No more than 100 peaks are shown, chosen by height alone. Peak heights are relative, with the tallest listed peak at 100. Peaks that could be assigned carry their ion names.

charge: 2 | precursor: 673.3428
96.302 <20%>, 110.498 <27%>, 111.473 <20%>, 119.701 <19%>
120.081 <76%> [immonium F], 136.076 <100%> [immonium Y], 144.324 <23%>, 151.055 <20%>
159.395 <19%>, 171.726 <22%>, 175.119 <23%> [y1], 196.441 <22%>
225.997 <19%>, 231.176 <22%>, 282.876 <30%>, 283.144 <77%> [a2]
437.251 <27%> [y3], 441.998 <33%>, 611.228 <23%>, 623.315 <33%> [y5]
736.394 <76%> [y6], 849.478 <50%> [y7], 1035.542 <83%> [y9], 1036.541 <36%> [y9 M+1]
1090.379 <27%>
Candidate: YFGELLADVYR, probability 0.99
Formula: C64H92N14O18 | Monoisotopic mass: 1344.6714 Da | Matched intensity: 63% | Bonds covered: 6 of 10 | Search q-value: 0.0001 | Protein: POF1B helix-loop-helix domain-containing protein (pof1b, A0A671VND1) | Taxon: Sparus aurata | Measured neutral mass: 1344.671 Da | Residues the ladder does not order: Y1-F2, G3-E4, A7-D8, V9-Y10

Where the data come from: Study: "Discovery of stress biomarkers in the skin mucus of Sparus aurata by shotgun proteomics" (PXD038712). The sample under study is from Sparus aurata. Sample details: material: skin mucus; treatment: hypoxia. Peptides were produced with trypsin as the protease. Acquisition instrument: Q Exactive.